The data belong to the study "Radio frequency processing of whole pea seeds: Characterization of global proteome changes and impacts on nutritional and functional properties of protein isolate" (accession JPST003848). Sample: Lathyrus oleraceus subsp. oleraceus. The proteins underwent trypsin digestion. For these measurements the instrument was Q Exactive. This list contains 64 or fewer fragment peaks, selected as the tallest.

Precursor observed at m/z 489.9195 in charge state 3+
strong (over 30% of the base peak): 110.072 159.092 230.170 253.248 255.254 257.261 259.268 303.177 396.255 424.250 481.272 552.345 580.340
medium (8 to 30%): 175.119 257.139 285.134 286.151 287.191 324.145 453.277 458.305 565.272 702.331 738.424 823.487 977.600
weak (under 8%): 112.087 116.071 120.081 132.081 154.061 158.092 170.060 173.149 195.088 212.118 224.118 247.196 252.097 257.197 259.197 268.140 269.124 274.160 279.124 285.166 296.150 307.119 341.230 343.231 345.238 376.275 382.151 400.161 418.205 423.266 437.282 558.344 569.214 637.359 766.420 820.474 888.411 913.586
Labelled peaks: y1 +R = 175.119 | y2 +Q = 303.177 | y3 +D = 418.205 | y4 +F = 565.272 | y5 +H = 702.331 | y6 +W = 888.411 | b1 +(+229.16)-G = 287.191 | b2 +H = 424.250 | b3 +G = 481.272 | b4 +V = 580.340 | b5 +W = 766.420 | y1-NH3 = 158.092 | y2-H2O = 285.166 | y2-NH3 = 286.151 | a1 = 259.197 | a2 = 396.255 | a3 = 453.277 | a4 = 552.345 | a5 = 738.424 | int HG = 195.088 | int HF-CO = 257.139 | int HF = 285.134 | int WH-CO = 296.150 | int WH = 324.145 | int HFD = 400.161 | H immonium = 110.072 | R-NH3 immonium = 112.087 | F immonium = 120.081 | W immonium = 159.092 | whole tag = 230.170
Best candidate: (+229.16)-GHGVWHFDQR
Chance of being right: 99%
Competing matches: n/a
Calculated monoisotopic mass: 1466.7370 Da | Error: -0.2 ppm | Matched intensity: 68% | Bond coverage: 9 of 9 | Source protein: Ferritin-1, chloroplastic (P19975) | Position in protein: 236-245 | Protein's organism: Pisum sativum